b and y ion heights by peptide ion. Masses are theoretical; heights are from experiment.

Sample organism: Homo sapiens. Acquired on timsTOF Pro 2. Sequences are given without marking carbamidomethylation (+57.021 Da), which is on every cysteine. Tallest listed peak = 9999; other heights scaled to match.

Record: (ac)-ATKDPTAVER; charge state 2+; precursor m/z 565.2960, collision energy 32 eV
-----
pk 458.2245 4670 [b4]
pk 575.3148 4816 [y5]
pk 672.3675 9999 [y6]
pk 787.3945 5107 [y7]
pk 915.4894 3503 [y8]
pk 1016.5371 4453 [y9]
-----

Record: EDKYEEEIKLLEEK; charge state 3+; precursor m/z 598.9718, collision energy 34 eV
-----
pk 276.1554 8173 [y2]
pk 380.2342 2783 [y6++]
pk 405.1980 4694 [y3]
pk 436.7762 8695 [y7++]
pk 518.2820 7128 [y4]
pk 565.8188 7304 [y9++]
pk 630.3401 8173 [y10++]
pk 631.3661 7128 [y5]
pk 639.3167 7563 [b10++]
pk 695.8586 6869 [b11++]
pk 711.8718 9999 [y11++]
pk 759.4611 7651 [y6]
pk 775.9193 6435 [y12++]
pk 794.3203 7738 [b6]
pk 833.4327 9306 [y13++]
pk 872.5452 7480 [y7]
pk 923.3629 3217 [b7]
pk 1036.4469 3652 [b8]
pk 1130.6304 7651 [y9]
pk 1422.7362 3391 [y11]
-----

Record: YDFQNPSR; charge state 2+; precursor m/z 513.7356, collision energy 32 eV
-----
pk 279.0975 4948 [b2]
pk 473.2467 7675 [y4]
pk 554.2245 9696 [b4]
pk 601.3052 5151 [y5]
pk 748.3737 9999 [y6]
pk 852.3522 3332 [b7]
pk 863.4006 3838 [y7]
-----

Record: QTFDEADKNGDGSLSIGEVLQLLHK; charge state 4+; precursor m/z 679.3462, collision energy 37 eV
-----
pk 397.2558 9999 [y3]
pk 510.3398 6284 [y4]
pk 638.3984 7001 [y5]
pk 747.4379 8998 [y14++]
pk 751.4825 8427 [y6]
pk 850.5509 7143 [y7]
pk 1036.6150 7572 [y9]
pk 1149.6990 8715 [y10]
-----

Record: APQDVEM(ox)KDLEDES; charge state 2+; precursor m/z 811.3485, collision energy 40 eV
-----
pk 511.2511 6391 [b5]
pk 640.2937 9999 [b6]
pk 787.3291 3506 [b7]
pk 835.3680 9071 [y7]
pk 915.4241 4741 [b8]
pk 1030.4509 5156 [b9]
pk 1111.4459 8041 [y9]
pk 1143.5350 2370 [b10]
pk 1210.5144 3093 [y10]
pk 1272.5776 6083 [b11]
pk 1325.5413 3401 [y11]
pk 1387.6046 1959 [b12]
-----